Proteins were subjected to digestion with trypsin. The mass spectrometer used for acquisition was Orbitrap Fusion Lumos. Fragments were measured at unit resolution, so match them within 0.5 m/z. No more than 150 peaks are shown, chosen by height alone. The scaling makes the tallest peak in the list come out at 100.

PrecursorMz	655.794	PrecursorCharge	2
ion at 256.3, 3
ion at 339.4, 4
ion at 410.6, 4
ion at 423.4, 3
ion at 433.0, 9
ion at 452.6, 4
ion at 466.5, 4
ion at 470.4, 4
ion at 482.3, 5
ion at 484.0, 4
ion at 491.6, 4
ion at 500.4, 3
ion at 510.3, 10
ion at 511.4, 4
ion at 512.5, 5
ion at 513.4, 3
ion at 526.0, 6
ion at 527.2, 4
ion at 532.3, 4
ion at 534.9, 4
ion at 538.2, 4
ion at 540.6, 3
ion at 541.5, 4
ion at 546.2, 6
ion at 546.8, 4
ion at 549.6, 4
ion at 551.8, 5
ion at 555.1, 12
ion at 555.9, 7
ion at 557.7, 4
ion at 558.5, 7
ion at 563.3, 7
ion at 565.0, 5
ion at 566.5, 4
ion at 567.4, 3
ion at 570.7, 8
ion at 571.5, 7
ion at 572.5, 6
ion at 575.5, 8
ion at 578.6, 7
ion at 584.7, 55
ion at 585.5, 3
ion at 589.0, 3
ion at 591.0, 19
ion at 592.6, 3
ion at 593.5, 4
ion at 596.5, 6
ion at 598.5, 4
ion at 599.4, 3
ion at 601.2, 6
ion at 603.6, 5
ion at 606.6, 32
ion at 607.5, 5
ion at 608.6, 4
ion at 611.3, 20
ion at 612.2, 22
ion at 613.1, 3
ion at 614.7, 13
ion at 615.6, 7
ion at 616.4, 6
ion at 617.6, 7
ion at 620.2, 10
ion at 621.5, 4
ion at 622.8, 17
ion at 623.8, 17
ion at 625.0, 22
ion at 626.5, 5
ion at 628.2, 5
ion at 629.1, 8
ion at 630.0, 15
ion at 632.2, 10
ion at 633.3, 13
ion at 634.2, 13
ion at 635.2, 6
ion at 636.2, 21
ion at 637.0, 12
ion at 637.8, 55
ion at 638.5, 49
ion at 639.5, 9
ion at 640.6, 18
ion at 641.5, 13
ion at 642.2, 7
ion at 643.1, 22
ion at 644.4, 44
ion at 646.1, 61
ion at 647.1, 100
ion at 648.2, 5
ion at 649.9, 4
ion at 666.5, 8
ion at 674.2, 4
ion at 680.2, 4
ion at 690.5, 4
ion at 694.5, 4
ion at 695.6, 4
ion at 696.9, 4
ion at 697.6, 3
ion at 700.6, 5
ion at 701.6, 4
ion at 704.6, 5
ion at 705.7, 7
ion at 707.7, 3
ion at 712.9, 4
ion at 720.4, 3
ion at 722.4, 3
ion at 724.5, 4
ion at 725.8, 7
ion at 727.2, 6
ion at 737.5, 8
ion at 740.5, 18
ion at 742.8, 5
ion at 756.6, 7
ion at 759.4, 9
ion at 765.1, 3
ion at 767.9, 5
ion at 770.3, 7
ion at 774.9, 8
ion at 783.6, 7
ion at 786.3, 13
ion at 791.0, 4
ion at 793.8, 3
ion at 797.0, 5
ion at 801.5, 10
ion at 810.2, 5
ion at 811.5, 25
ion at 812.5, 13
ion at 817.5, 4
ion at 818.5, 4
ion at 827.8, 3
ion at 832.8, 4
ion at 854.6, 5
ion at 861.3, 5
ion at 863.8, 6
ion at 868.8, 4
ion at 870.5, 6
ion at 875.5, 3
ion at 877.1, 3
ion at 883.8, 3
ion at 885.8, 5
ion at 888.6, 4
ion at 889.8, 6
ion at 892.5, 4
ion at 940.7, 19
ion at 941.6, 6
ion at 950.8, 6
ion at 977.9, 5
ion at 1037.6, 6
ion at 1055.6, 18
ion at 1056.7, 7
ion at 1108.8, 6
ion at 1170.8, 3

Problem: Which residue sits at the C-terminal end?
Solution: K, lysine.

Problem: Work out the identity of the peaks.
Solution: 256.3 [b3], 423.4 [y3], 500.4 [b5], 510.3 [y4], 511.4 [y4 isotope], 584.7 [y10++], 611.3 [y5], 647.1 [prec-H2O++], 700.6 [b7], 740.5 [y6], 801.5 [b8], 811.5 [y7], 812.5 [y7 isotope], 870.5 [b9-H2O], 888.6 [b9], 940.7 [y8], 941.6 [y8 isotope], 1055.6 [y9], 1056.7 [y9 isotope]

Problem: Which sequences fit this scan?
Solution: AALDEAETSM[Oxidation]EK (0.99)

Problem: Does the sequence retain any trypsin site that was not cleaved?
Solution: Zero.

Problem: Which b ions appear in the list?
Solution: b3, b5, b7, b8 and b9.

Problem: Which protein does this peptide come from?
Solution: Methyltransferase domain-containing protein (SELMODRAFT_441187, D8RH58), residues 104 to 115.

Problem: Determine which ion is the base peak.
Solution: At m/z 647.1 the ion is prec-H2O++, which denotes the whole peptide after loss of water.